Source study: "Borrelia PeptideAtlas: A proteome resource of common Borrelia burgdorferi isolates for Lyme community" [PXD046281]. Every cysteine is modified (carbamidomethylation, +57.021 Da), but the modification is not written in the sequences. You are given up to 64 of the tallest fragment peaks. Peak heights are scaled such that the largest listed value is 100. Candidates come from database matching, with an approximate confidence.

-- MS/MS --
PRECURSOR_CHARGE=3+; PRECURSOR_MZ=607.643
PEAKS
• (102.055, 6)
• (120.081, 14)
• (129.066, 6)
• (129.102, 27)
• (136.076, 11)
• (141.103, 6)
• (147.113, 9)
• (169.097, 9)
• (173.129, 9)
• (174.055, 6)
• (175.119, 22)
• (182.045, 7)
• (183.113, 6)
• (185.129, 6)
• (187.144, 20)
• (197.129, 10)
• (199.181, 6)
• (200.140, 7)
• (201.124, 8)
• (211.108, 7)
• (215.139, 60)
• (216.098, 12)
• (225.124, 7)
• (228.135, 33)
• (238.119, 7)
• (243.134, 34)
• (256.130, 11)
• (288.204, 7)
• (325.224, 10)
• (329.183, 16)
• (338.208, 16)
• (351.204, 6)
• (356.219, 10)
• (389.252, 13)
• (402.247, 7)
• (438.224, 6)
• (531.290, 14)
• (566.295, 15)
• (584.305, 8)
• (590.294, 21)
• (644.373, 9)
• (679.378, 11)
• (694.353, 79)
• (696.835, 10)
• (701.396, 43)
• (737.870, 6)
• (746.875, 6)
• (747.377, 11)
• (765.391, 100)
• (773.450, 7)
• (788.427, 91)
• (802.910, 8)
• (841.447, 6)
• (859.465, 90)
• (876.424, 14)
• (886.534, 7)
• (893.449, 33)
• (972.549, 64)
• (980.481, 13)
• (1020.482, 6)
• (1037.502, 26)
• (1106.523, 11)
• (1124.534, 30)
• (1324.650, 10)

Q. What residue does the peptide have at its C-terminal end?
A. The residue is arginine (R).

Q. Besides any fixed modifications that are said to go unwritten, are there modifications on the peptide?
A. Yes, modified as follows: acetylation on the N-terminus and phosphorylation on T3.

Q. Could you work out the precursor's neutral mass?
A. 1819.907 Da; that is (m/z − 1.00728) times 3.

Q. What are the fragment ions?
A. 175.119 = y1 +R, 402.247 = y3 +LN, 531.290 = y4 +E, 644.373 = y5 +I, 701.396 = y6 +G, 351.204 = y6(2+), 788.427 = y7 +S, 859.465 = y8 +A, 972.549 = y9 +L, 841.447 = y8-H2O, 129.066 = a1, 216.098 = int(ASG), 329.183 = int(LASG), 338.208 = int(EIL-H2O), 356.219 = int(EIL), 102.055 = Imm-E

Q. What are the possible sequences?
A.
* [+42.0106]-NLT[+79.9663]REILASGIELNR, 99%

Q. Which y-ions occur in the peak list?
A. y1, y3, y4, y5, y6, y7, y8 and y9.